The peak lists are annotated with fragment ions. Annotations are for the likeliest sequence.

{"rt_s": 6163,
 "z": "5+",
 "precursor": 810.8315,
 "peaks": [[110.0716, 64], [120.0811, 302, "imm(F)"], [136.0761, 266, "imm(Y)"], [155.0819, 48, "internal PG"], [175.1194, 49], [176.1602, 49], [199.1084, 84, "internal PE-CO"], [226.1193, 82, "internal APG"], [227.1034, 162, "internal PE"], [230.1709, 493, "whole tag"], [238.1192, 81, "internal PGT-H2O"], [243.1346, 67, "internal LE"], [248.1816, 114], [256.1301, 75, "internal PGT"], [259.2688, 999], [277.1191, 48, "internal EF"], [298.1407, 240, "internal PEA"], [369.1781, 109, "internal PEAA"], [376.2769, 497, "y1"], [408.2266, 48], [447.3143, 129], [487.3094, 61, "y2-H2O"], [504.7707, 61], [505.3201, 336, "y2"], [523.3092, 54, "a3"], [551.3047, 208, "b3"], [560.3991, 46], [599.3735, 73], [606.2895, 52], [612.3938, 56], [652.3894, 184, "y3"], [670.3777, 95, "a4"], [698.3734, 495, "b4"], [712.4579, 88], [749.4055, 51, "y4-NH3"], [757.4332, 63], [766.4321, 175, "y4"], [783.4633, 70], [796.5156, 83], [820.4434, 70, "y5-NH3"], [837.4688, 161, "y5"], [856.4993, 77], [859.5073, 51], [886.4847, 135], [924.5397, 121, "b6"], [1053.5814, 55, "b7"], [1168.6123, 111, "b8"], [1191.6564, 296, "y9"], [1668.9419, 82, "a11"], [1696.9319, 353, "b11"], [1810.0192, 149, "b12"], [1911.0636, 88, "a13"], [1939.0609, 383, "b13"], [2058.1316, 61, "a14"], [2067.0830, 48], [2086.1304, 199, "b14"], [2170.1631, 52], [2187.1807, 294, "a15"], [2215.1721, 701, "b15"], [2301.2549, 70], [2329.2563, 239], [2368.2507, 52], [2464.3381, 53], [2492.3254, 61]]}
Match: [TMT6plex]-TGYFLLEDGNK[TMT6plex]IEFELYPEAAPGTVANFEK[TMT6plex]
Assignment confidence: 99%
Competing matches: none in contention
Elemental formula: C180[13C]12H288N37[15N]3O55; Monoisotopic mass: 4049.1282 Da; Precursor error: -1.8 ppm; Organism: Bacillus subtilis; Residues whose order the peaks leave open: T1-Y3, G9-K11, L16-A21, P22-V25

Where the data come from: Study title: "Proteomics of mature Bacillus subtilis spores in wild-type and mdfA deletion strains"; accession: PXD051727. Sample: Bacillus subtilis PY79. Sample conditions: strain: PY79; material: mature spores; extract: high pH reversed-phase peptide fraction; fraction: 4. Protein digestion was performed with trypsin. Source instrument: Orbitrap Fusion.